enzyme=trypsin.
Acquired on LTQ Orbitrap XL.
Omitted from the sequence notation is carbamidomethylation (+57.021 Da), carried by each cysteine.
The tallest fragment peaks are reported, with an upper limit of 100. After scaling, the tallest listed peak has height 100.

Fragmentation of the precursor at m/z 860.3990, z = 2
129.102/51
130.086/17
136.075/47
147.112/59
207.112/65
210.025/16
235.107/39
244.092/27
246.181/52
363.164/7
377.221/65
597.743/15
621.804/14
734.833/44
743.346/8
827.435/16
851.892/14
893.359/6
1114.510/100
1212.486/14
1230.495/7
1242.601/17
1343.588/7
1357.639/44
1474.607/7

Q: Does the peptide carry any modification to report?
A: No.

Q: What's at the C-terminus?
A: Lysine, written K.

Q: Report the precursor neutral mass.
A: 1718.783 Da, from (m/z − 1.00728) × 2.

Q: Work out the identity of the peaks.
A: 147.112 (y1 +K); 246.181 (y2 +V); 377.221 (y3 +M); 827.435 (y7); 1114.510 (y10 +GDD); 1242.601 (y11 +K); 621.804 (y11²⁺); 1357.639 (y12 +D); 743.346 (y13²⁺ +Q); 235.107 (b2 +AY); 363.164 (b3 +Q); 893.359 (b8); 1230.495 (b11 +YSS); 1343.588 (b12 +I); 1474.607 (b13 +M); 129.102 (y1-H2O); 130.086 (y1-NH3); 734.833 (y13-NH3²⁺); 1212.486 (b11-H2O); 207.112 (a2); 851.892 (precursor-NH3²⁺); 244.092 (int QD); 136.075 (immonium Y)

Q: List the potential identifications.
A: AYQDKGDDYSSIMVK (99%)

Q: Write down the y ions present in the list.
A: y1, y2, y3, y7, y10, y11, y12 and y13.

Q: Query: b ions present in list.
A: b2, b3, b8, b11, b12 and b13.